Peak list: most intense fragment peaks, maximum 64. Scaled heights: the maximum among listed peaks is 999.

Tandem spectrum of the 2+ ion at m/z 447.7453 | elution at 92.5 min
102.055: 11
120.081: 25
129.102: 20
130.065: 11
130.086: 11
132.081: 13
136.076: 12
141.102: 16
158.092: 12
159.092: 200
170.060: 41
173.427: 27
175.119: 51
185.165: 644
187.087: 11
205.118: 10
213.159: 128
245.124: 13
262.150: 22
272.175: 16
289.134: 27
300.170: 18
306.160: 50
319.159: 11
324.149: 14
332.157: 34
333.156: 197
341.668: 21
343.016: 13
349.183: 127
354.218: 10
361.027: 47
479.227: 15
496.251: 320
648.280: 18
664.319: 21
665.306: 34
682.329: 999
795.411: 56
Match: VIWFSSR (confident, 99%)
Molecular formula: C43H63N11O10; Precursor error: +0.1 ppm; Matched intensity: 89%; Bonds covered: 6 of 6; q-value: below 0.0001; Order not shown by the fragments: none
Ion assignments:
ion	m/z
y5	682.329
a2	185.165
y4	496.251
imm(W)	159.092
y5-NH3 2+	333.156
b2	213.159
y3	349.183
y6	795.411
y1	175.119
y5-NH3	665.306
y3-NH3	332.157
imm(F)	120.081
y2	262.150
y5-H2O	664.319
y5 2+	341.668
internal IW	300.170
internal IW-CO	272.175
y4-NH3	479.227
y2-NH3	245.124
y1-NH3	158.092

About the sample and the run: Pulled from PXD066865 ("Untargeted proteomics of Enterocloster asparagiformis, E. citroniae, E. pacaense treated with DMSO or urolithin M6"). The digesting enzyme was trypsin. The mass spectrometer was Orbitrap Fusion.